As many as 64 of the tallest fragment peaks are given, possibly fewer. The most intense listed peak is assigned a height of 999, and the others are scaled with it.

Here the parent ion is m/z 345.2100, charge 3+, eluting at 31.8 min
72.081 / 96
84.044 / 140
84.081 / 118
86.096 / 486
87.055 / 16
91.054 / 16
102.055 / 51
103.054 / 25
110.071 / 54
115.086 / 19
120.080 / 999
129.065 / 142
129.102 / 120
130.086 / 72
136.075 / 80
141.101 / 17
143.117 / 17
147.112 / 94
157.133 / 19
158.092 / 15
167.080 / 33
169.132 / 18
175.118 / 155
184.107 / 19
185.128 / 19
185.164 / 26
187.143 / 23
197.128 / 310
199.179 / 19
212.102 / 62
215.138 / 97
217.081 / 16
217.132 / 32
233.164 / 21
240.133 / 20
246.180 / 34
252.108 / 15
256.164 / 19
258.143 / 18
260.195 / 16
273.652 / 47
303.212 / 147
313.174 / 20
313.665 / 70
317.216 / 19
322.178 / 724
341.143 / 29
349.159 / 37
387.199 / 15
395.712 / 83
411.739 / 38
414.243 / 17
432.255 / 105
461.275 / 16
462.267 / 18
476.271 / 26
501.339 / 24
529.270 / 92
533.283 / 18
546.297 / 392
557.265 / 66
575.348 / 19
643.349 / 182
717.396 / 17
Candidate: APNHLALAVK (high)
Modified residues: none
Elemental formula: C47H80N14O12
Calculated mass: 1032.6080 Da
Explained intensity: 21%
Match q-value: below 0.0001
Protein match: long-chain-fatty-acid--CoA ligase (MEDL_51885, A0A8S3UBC2)
Organism: Mytilus edulis
Precursor neutral mass: 1032.608 Da
Residues whose order the peaks leave open: A1-L5, A6-L7
Matched peaks: 72.08 [imm. V], 84.08 [imm. K-NH3], 86.10 [imm. L/I], 87.06 [imm. N], 110.07 [imm. H], 129.10 [y1-H2O], 130.09 [y1-NH3], 141.10 [a2], 147.11 [y1], 246.18 [y2], 258.14 [b5-H2O(2+)], 317.22 [y3], 501.34 [y5], 533.28 [b5], 717.40 [b7]

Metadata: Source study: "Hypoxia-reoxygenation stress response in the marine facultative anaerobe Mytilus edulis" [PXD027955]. Species: Mytilus edulis. Conditions of this sample: material: digestive gland mitochondria; extract: phosphoprotein enrichment; treatment: normoxic control. The digest was prepared with trypsin. The mass spectrometer used for acquisition was Q Exactive.